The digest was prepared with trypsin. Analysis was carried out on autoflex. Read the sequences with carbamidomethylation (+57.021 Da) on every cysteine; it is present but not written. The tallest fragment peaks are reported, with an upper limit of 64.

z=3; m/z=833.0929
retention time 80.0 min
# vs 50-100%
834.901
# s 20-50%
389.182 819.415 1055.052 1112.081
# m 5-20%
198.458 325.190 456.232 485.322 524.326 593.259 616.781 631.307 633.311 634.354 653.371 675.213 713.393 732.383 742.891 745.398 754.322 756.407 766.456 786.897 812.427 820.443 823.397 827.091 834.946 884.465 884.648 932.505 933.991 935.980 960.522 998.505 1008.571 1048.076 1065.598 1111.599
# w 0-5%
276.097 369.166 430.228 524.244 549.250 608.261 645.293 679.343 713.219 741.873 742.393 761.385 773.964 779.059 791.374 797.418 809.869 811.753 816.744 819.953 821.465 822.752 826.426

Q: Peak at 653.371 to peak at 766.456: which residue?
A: The residue matching the gap of 113.085 is leucine or isoleucine (L/I), residue mass 113.084.

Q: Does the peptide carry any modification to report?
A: Yes: oxidation on M1.

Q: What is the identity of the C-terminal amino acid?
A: Arginine, R.

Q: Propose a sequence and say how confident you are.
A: M[+15.9949]QLLETEFSHTVGELIEVHLR
Assignment confidence: 0.99

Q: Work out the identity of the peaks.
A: 389.18 b3, 1055.05 y18++, 1111.60 y19++, 998.51 y17++, 631.31 b5, 653.37 y5, 1065.60 y9, 933.99 y16++, 766.46 y6, 745.40 y13++, 524.33 y4, 827.09 precursor-H2O+++, 616.78 b10++, 1008.57 y8, 276.10 b2, 608.26 b10-NH3++, 811.75 precursor-CH4SO+++, 809.87 b14++

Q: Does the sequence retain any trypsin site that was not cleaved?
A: No.

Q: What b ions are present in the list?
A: b2, b3, b5, b10 and b14.

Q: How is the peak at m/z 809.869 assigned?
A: You are looking at b14++ at m/z 809.869, which corresponds to the first 14 residues (MQLLETEFSHTVGE), charge 2+.

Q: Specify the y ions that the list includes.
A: y4, y5, y6, y8, y9, y13, y16, y17, y18 and y19.